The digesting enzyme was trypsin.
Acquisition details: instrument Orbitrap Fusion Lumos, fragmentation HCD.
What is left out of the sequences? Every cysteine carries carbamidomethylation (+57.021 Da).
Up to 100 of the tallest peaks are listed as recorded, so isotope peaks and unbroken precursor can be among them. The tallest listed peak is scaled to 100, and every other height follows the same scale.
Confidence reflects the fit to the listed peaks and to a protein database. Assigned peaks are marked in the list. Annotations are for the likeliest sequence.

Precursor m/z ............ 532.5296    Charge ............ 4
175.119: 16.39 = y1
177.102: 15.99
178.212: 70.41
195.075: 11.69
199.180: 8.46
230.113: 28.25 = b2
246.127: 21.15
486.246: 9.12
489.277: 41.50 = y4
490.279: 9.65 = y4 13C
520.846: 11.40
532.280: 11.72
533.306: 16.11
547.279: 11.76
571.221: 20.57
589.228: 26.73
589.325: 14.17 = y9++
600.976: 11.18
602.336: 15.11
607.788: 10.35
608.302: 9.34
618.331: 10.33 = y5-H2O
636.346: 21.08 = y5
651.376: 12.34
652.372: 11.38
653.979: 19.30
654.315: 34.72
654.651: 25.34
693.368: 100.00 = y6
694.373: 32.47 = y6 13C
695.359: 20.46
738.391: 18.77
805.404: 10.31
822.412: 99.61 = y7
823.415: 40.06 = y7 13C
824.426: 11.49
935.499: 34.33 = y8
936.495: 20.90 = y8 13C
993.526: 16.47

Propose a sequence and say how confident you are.
TQLAHGSPTGK[GG]IEGFTNVR
Probability correct: 0.99

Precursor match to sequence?
Theoretical m/z = 532.5290, thus error = +1.1 ppm.

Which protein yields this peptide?
PDZ domain-containing protein GIPC3 (GIPC3, Q8TF64), residues 41 to 59.